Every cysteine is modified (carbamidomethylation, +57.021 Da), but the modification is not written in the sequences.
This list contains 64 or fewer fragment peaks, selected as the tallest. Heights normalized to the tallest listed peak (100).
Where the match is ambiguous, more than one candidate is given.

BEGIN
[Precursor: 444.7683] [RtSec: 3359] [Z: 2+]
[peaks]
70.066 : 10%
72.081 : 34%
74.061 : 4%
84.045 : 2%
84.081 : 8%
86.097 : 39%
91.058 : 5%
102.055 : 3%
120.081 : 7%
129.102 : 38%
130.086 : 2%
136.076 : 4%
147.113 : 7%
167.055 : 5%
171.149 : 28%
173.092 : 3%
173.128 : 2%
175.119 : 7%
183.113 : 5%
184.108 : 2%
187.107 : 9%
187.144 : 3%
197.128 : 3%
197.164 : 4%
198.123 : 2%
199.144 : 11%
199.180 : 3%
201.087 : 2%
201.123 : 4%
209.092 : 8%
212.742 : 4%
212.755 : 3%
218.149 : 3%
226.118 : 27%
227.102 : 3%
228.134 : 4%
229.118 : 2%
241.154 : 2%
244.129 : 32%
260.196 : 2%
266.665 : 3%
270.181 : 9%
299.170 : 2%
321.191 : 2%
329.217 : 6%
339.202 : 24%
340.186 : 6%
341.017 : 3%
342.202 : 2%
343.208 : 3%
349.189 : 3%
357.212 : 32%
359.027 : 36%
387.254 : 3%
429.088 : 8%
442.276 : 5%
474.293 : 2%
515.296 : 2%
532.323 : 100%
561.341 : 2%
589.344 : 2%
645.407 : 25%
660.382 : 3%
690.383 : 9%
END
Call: VVELVMAK (prob. 75%); or DKLPIFR (prob. 10%); or something unlisted (prob. 15%)
Different peptides fit this precursor.
Measured neutral mass: 887.522 Da
Fragment ions, taking the likeliest candidate: 72.08 is imm(V), 84.05 is imm(E-H2O), 84.08 is imm(K-NH3), 86.10 is imm(L/I), 102.06 is imm(E), 129.10 is y1-H2O, 130.09 is y1-NH3, 147.11 is y1, 171.15 is a2, 199.14 is b2, 201.12 is y2-NH3, 218.15 is y2, 342.20 is int. VEL, 349.19 is y3, 561.34 is y5, 690.38 is y6

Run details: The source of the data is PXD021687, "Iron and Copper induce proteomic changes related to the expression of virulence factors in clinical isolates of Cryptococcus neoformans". Organism: Cryptococcus neoformans VNI. Sample details: strain: clinical isolate 2807 (VNI); material: cytoplasmic protein extract of yeast cells; medium: minimal medium. Digestion was done with trypsin. MS instrument: Q Exactive HF.